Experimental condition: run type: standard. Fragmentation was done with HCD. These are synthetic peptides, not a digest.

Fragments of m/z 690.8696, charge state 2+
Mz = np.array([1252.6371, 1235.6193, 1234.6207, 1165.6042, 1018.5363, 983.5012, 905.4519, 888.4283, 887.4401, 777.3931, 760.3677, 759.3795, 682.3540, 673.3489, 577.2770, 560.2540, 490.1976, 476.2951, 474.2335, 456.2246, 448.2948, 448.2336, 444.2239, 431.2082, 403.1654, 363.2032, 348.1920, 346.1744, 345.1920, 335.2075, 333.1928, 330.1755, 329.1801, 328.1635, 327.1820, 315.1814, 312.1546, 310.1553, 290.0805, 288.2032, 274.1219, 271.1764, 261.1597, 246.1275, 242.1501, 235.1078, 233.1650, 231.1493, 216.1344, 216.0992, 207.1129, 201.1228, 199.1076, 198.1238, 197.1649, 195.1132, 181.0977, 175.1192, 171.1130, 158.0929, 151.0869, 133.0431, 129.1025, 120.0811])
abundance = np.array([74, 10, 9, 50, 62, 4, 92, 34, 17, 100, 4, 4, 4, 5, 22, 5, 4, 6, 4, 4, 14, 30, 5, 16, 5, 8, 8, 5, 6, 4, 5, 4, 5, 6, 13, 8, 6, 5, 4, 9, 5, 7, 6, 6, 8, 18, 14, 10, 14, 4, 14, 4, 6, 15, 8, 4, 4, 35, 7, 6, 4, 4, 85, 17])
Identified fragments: 120.0811: imm. F; 133.0431: imm. C(cam); 158.0929: y1-NH3; 175.1192: y1; 198.1238: b2-H2O; 199.1076: b2-NH3; 201.1228: SL internal; 207.1129: SF-CO internal; 216.0992: QS internal; 216.1344: b2; 233.1650: FL-CO internal; 235.1078: SF internal; 242.1501: LQ internal; 246.1275: C[Carbamidomethyl]L-CO internal; 261.1597: FL internal; 271.1764: y2-NH3; 274.1219: C[Carbamidomethyl]L internal; 288.2032: y2; 290.0805: EC[Carbamidomethyl] internal; 329.1801: LQS internal; 335.2075: a3; 345.1920: b3-H2O; 346.1744: b3-NH3; 348.1920: SFL internal; 363.2032: b3; 403.1654: LEC[Carbamidomethyl] internal; 431.2082: y3-NH3; 444.2239: y7-H2O++; 448.2336: y3; 490.1976: SLEC[Carbamidomethyl] internal; 560.2540: y4-NH3; 577.2770: y4; 682.3540: p-NH3++; 759.3795: y6-H2O; 760.3677: y6-NH3; 777.3931: y6; 887.4401: y7-H2O; 888.4283: y7-NH3; 905.4519: y7; 1018.5363: y8; 1165.6042: y9; 1234.6207: y10-H2O; 1235.6193: y10-NH3; 1252.6371: y10
Call: KSFLQSLEC[Carbamidomethyl]LR
Match probability: 0.99
Modifications: carbamidomethylation on C9 | Calculated monoisotopic mass: 1379.7231 Da | Mass error: +1.1 ppm | Matched intensity: 79% | Backbone bonds with an ion: 9 of 10 | Precursor neutral mass: 1379.725 Da